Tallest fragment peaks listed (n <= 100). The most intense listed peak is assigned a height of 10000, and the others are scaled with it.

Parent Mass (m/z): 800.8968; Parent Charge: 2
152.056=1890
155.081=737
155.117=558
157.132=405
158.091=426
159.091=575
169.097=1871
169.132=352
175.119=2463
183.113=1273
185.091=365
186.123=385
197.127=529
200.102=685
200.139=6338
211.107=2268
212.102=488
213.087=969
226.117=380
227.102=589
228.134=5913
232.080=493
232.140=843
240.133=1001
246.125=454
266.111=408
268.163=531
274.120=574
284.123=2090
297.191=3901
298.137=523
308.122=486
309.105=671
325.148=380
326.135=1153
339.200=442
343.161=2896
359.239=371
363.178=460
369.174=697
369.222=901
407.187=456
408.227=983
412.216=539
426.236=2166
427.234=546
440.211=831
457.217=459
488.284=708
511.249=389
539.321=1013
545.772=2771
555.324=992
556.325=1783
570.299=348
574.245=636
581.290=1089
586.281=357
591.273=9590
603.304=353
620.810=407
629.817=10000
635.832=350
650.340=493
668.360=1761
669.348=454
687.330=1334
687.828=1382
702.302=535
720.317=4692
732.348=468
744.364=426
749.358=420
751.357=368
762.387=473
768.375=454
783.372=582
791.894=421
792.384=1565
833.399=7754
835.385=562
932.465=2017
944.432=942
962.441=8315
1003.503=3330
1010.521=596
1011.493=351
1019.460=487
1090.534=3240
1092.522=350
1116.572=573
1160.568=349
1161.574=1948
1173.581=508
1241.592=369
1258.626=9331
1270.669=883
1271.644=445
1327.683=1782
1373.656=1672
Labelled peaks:
mz,ion
175.119,y1 +R
232.140,y2 +G
363.178,y3 +M
591.273,y5 +PM
720.317,y6 +E
833.399,y7 +I
962.441,y8 +E
1090.534,y9 +K
545.772,y9 2+
1161.574,y10 +A
581.290,y10 2+
1258.626,y11 +P
629.817,y11 2+
1373.656,y12 +D
687.330,y12 2+
228.134,b2 +NL
343.161,b3 +D
440.211,b4 +P
511.249,b5 +A
1010.521,b9
158.091,y1-NH3
574.245,y5-NH3
702.302,y6-H2O
944.432,y8-H2O
1241.592,y11-NH3
620.810,y11-H2O 2+
211.107,b2-NH3
325.148,b3-H2O
326.135,b3-NH3
751.357,b7-NH3
200.139,a2
412.216,a4
791.894,p-H2O 2+
792.384,p-NH3 2+
169.097,PA internal
185.091,DP-CO internal
213.087,DP internal
227.102,EP internal
284.123,DPA internal
297.191,PAK internal
426.236,PAKE internal
539.321,PAKEI internal
668.360,PAKEIE internal
687.828,y12 2+ isotope
Top hit: NLDPAKEIEPMMGR - 0.99
Chemical formula: C67H113N19O22S2
Theoretical neutral mass: 1599.7749 Da
Precursor error: +2.6 ppm
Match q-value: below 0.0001
From protein: Glutamine synthetase family protein (SPO1300, Q5LTW2)
Measured neutral mass: 1599.779 Da

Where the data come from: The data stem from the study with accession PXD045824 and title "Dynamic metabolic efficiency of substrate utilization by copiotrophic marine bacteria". Species listed for the study: Alteromonas macleodii and Ruegeria pomeroyi DSS-3. Protein extracts, tryptic digest; trap and C18 Reprosil-Gold nanoLC column, 190 min formic acid/acetonitrile gradient; Orbitrap Fusion, orbitrap MS1 at 240000 resolution, data-dependent ion-trap MS/MS, label-free. Recorded for this sample: strain: DSS-3; material: cells; medium: glucose + acetate. Digestion of the proteins employed trypsin. MS/MS acquired on Orbitrap Fusion.